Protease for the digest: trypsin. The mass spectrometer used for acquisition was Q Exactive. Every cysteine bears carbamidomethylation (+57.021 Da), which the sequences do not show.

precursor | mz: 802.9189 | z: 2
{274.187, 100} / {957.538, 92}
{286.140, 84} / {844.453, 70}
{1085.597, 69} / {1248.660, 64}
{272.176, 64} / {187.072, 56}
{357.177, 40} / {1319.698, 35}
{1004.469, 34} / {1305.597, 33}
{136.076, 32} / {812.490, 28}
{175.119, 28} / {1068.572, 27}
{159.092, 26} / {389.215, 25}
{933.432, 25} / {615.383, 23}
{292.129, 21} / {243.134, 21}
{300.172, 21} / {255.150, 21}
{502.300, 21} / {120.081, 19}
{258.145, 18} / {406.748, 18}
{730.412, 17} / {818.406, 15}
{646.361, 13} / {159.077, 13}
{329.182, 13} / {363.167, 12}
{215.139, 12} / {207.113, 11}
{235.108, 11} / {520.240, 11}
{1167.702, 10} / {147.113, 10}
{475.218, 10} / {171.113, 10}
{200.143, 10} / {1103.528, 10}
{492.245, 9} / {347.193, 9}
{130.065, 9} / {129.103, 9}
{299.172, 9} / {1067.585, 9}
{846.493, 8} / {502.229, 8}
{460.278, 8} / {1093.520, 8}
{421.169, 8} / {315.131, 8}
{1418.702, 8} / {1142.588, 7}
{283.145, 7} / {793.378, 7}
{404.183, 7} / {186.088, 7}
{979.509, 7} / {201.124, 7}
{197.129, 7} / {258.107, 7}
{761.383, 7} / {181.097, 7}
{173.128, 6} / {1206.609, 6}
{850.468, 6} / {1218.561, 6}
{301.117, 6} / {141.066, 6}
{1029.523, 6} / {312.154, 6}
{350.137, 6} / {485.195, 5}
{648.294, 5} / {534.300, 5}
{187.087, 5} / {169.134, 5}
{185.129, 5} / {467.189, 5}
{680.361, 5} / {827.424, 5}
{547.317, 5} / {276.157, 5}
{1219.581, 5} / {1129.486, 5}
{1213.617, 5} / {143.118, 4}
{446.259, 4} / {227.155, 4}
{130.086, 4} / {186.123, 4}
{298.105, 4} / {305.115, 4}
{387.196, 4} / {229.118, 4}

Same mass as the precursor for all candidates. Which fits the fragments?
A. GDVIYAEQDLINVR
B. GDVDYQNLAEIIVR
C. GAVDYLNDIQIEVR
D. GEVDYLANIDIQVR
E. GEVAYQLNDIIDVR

Chosen: E (GEVAYQLNDIIDVR).

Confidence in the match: 0.99
Peak assignments: immonium Y 136.08, internal VA-CO 143.12, a2 159.08, internal VA 171.11, y1 175.12, b2 187.07, internal EV-CO 201.12, internal AY-CO 207.11, internal EV 229.12, internal AY 235.11, a3 258.15, y2 274.19, b3 286.14, internal YQ 292.13, a4 329.18, b4 357.18, internal AYQ 363.17, y3 389.22, a5 492.25, b5-H2O 502.23, y4 502.30, b5 520.24, y9-H2O^2 534.30, y5 615.38, b6 648.29, y6 730.41, b7 761.38, y7-NH3 827.42, y7 844.45, y8 957.54, y9-H2O 1067.59, y9-NH3 1068.57, y9 1085.60, b10 1103.53, y10 1248.66, y11 1319.70
Looks chimeric with: WLSDVANGDWLAEK/2 at m/z 802.39, with y1 147.11, y2 276.16, b2 300.17, y3 347.19, y4 460.28, y5 646.36, y7 818.41